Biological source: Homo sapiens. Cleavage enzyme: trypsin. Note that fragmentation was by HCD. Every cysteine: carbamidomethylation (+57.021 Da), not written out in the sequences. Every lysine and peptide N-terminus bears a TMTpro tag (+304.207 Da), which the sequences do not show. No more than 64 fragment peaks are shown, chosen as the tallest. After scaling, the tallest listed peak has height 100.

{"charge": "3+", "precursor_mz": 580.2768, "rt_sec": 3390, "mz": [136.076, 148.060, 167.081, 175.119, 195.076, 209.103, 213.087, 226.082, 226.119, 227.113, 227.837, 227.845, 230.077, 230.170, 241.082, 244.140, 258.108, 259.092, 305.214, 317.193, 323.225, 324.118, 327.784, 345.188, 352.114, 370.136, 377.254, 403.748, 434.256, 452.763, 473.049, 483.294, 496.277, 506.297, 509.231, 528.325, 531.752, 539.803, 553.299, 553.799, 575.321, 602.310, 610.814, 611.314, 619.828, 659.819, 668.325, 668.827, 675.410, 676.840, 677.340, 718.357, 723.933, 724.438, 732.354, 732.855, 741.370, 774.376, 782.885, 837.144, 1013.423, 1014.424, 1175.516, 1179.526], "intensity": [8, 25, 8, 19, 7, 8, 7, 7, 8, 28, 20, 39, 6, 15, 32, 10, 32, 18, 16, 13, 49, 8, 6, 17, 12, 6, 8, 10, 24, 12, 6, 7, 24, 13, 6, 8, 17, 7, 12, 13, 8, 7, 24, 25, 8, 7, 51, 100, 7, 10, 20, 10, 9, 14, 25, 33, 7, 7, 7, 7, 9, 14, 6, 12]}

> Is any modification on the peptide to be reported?
No modification to report.

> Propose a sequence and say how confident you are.
SRTPSASNDDQQE
Conf.: confident, 99%

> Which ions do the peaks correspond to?
668.325: b10(2+) | 732.855: b11(2+) isotope | 258.108: y2-H2O | 148.060: y1 | 732.354: b11(2+) | 611.314: b9(2+) isotope | 496.277: b7(2+) | 610.814: b9(2+) | 259.092: y2-NH3 | 305.214: whole tag | 553.799: b8(2+) isotope | 452.763: b6(2+) | 553.299: b8(2+) | 659.819: b10-NH3(2+)

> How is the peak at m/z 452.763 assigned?
m/z 452.763: b6(2+), the first 6 residues (SRTPSA), charge 2+.